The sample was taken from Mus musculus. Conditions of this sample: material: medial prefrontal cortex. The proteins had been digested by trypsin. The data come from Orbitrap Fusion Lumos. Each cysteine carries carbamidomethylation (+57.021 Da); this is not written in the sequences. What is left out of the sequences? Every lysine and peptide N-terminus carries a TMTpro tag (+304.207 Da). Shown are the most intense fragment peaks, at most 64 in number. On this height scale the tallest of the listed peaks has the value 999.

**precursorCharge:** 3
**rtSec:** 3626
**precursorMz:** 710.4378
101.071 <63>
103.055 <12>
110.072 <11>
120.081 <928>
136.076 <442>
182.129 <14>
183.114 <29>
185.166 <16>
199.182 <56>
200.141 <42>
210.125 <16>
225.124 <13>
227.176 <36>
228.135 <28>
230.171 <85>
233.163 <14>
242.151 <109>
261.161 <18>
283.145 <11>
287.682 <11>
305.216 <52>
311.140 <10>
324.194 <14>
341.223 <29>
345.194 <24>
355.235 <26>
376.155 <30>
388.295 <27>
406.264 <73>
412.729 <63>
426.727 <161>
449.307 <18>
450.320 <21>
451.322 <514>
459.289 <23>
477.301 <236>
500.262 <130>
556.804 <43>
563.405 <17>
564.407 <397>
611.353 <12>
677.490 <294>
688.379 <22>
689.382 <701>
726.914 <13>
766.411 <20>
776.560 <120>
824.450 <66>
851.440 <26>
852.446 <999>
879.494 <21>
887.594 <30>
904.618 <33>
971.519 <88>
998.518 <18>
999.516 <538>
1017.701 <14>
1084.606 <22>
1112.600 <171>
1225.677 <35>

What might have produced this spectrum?
TAPDYFLLQVLLK
Probability: 0.99
Competing matches: none close

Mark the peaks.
{"101.071": "Imm-Q", "120.081": "Imm-F", "136.076": "Imm-Y", "199.182": "internal-LL-CO", "200.141": "internal-QV-CO", "227.176": "internal-LL", "228.135": "internal-QV", "242.151": "internal-LQ", "261.161": "internal-FL", "283.145": "internal-YF-CO", "305.216": "cleaved tag", "311.140": "internal-YF", "341.223": "internal-LQV", "355.235": "internal-LLQ", "376.155": "internal-PDY", "406.264": "b1", "449.307": "a2", "451.322": "y1", "459.289": "b2-H2O", "477.301": "b2", "564.407": "y2", "677.490": "y3", "689.382": "b4", "776.560": "y4", "824.450": "a5", "852.446": "b5", "887.594": "y5-NH3", "904.618": "y5", "971.519": "a6", "999.516": "b6", "1017.701": "y6", "1084.606": "a7", "1112.600": "b7", "1225.677": "b8"}

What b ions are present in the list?
b1, b2, b4, b5, b6, b7 and b8.

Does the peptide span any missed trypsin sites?
It has none.

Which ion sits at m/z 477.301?
For m/z 477.301, the assignment is b2: the first 2 residues (TA), charge 1+.